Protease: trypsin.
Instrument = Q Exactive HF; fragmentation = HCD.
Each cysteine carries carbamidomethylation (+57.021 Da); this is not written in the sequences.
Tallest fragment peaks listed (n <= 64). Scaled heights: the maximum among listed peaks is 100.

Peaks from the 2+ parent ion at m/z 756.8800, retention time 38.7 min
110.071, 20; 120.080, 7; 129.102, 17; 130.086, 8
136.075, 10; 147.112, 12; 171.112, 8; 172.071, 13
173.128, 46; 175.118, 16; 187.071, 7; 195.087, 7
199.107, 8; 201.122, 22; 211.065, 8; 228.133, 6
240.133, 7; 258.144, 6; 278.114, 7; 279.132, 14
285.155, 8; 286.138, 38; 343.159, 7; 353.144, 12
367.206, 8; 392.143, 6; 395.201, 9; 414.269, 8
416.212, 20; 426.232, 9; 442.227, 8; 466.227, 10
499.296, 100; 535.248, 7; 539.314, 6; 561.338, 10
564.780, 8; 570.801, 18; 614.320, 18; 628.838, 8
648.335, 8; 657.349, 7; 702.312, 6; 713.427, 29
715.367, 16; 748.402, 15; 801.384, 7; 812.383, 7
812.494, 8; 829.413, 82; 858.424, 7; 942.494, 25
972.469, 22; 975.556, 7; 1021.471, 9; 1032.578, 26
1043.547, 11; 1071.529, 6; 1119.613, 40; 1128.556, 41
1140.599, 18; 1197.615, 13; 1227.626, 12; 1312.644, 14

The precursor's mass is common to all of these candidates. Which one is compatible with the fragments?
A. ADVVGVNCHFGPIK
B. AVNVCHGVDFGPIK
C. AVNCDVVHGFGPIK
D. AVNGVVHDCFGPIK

Answer: A, ADVVGVNCHFGPIK. Per candidate, the matched b and y ions number 13 for A, 5 for B, 5 for C and 5 for D.

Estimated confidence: 99%
Peak labels:
y1: 147.112
y4: 414.269
y5: 561.338
y7: 858.424
y8: 972.469
y9: 1071.529
y10: 1128.556
y10^2+: 564.780
y11: 1227.626
y11^2+: 614.320
b2: 187.071
b3: 286.138
b5: 442.227
y1-H2O: 129.102
y1-NH3: 130.086
a3: 258.144
imm. H: 110.071
imm. F: 120.080